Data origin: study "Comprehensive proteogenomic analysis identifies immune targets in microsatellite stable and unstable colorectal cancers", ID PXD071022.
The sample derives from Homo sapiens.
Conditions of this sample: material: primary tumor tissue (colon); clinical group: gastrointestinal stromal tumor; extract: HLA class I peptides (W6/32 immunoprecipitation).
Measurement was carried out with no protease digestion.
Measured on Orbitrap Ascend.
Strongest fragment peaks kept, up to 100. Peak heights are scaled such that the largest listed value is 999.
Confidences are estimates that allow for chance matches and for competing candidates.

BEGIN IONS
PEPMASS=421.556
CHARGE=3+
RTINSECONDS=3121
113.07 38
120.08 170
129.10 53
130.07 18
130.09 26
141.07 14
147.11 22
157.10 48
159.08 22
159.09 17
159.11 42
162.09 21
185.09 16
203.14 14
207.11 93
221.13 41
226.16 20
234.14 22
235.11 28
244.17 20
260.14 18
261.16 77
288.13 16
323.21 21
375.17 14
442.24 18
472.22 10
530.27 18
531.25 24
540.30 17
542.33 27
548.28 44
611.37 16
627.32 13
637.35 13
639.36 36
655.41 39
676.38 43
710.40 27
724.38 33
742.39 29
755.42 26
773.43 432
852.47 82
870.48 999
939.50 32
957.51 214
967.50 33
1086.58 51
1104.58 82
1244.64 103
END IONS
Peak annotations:
120.08  immonium F
129.10  y1-H2O
130.09  y1-NH3
141.07  b2-H2O
147.11  y1
157.10  SP-CO internal
159.08  b2
159.09  immonium W
185.09  SP internal
207.11  FS-CO internal
226.16  PK internal
234.14  y2
235.11  FS internal
288.13  b3-H2O
323.21  PPK internal
375.17  b4-H2O
472.22  b5-H2O
530.27  y4-H2O
531.25  y4-NH3
540.30  PKQW internal
548.28  y4
627.32  PKQWS internal
637.35  PPKQW internal
676.38  y5
724.38  PPKQWS internal
755.42  y6-H2O
773.43  y6
852.47  y7-H2O
870.48  y7
939.50  y8-H2O
957.51  y8
1086.58  y9-H2O
1104.58  y9
Assignment: GTFSPPKQWSK
Probability correct: 0.99
Other candidates: none in contention
Modifications: none
Share of listed intensity explained: 82%
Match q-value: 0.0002
Stretches of unproven order: G1-T2, Q8-W9